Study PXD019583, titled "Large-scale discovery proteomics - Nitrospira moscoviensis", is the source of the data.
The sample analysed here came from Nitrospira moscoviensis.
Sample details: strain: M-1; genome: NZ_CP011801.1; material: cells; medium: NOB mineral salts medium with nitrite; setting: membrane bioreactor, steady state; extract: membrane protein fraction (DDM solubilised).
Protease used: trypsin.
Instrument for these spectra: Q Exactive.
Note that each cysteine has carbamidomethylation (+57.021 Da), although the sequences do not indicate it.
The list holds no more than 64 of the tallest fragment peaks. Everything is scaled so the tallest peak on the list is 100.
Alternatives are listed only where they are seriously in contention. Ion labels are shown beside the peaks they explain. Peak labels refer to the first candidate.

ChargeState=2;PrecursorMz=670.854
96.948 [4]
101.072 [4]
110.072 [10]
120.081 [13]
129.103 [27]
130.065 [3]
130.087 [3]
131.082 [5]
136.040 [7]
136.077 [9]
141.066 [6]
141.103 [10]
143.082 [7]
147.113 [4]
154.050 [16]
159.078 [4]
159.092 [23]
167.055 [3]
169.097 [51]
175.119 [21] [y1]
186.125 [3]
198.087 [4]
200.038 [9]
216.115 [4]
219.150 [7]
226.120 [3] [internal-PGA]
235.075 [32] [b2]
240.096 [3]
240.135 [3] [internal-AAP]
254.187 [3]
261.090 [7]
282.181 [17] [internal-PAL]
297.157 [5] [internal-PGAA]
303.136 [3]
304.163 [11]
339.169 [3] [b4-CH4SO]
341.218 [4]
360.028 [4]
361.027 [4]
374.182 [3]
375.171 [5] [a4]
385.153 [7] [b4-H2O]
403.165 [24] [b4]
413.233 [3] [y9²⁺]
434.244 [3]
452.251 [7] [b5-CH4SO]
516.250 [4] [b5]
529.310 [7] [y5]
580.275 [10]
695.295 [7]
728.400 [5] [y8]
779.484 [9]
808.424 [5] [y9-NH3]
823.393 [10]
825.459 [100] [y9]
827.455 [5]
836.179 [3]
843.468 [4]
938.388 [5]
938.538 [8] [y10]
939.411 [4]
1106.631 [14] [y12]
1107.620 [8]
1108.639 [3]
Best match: SM(+15.99)PALPGAAPAVSR
Estimated confidence: strong
Modified residues: oxidation on M2 | Theoretical neutral mass: 1339.6918 Da | Cleavages seen: 6 of 13 | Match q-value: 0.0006 | Protein match: NADH-quinone oxidoreductase, membrane subunit M (nuoM, A0A0K2G7P2) | Protein's organism: Nitrospira moscoviensis | Stretches of unproven order: S1-M2, P3-A4, G7-A9, P10-S13